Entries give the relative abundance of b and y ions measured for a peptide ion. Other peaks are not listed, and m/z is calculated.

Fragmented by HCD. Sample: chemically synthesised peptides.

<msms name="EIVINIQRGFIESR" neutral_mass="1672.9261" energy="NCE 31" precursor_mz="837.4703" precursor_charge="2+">
<peak_mz>175.119 243.134 262.151 342.202 391.194 432.738 455.286 496.767 504.278 512.301 553.309 569.329 610.331 651.346 666.873 682.413 708.367 716.407 772.949 864.469 966.573 992.527 1023.595 1170.663 1219.654 1283.747 1412.790 1431.807 1499.822</peak_mz>
<int>198 327 1000 259 44 7 39 12 30 10 48 50 32 30 41 26 173 47 233 9 52 9 12 45 11 49 427 10 57</int>
<ion>"y1" "b2" "y2" "b3" "y3" "y7 2+" "b4" "y8 2+" "y4" "b9 2+" "y9 2+" "b5" "y10 2+" "y5" "y11 2+" "b6" "y6" "y12 2+" "y13 2+" "y7" "b8" "y8" "b9" "b10" "y10" "b11" "b12" "y12" "b13"</ion>
</msms>

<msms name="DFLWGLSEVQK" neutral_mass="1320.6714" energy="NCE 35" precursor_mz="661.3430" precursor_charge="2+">
<peak_mz>147.113 263.103 275.171 374.240 376.187 503.282 530.295 590.314 703.398 760.420 946.499</peak_mz>
<int>464 1000 151 173 183 81 47 238 113 705 415</int>
<ion>"y1" "b2" "y2" "y3" "b3" "y4" "y9 2+" "y5" "y6" "y7" "y8"</ion>
</msms>

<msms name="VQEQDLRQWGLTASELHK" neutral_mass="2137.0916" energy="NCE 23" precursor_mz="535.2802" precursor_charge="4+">
<peak_mz>147.113 228.134 307.169 342.687 357.177 393.211 499.257 513.619 594.648 600.262 613.330 620.807 637.662 677.349 680.348 684.367 785.415 827.439 898.499</peak_mz>
<int>67 346 48 44 32 351 39 618 53 167 361 278 1000 59 779 345 312 60 52</int>
<ion>"y1" "b2" "y5 2+" "y6 2+" "b3" "y7 2+" "b8 2+" "y13 3+" "y15 3+" "b5" "y5" "b10 2+" "y16 3+" "b11 2+" "y17 3+" "y6" "y7" "y14 2+" "y8"</ion>
</msms>

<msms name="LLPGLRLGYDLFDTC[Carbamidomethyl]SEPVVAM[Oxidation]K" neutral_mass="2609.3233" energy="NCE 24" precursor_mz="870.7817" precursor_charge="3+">
<peak_mz>147.113 227.175 294.148 330.691 365.185 464.254 518.744 569.268 660.375 787.932 876.450 975.985 1036.480 1098.631 1192.585 1211.715 1252.555 1358.783 1473.810</peak_mz>
<int>72 354 111 42 365 159 81 88 461 73 302 94 202 71 1000 107 113 75 105</int>
<ion>"y1" "b2" "y2" "y6 2+" "y3" "y4" "y9 2+" "y10 2+" "y6" "b14 2+" "y8" "b17 2+" "y9" "b10" "y21 2+" "b11" "y11" "b12" "b13"</ion>
</msms>

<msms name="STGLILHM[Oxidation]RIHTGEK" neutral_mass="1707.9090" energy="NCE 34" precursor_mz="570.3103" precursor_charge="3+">
<peak_mz>147.113 189.087 246.108 276.155 333.177 359.193 434.225 494.256 562.785 571.283 619.327 675.869 732.411 760.922 987.504</peak_mz>
<int>1000 398 209 128 228 146 382 83 469 110 550 452 216 963 97</int>
<ion>"y1" "b2" "b3" "y2" "y3" "b4" "y4" "y8 2+" "y9 2+" "y5" "y10 2+" "y11 2+" "y12 2+" "y13 2+" "y8"</ion>
</msms>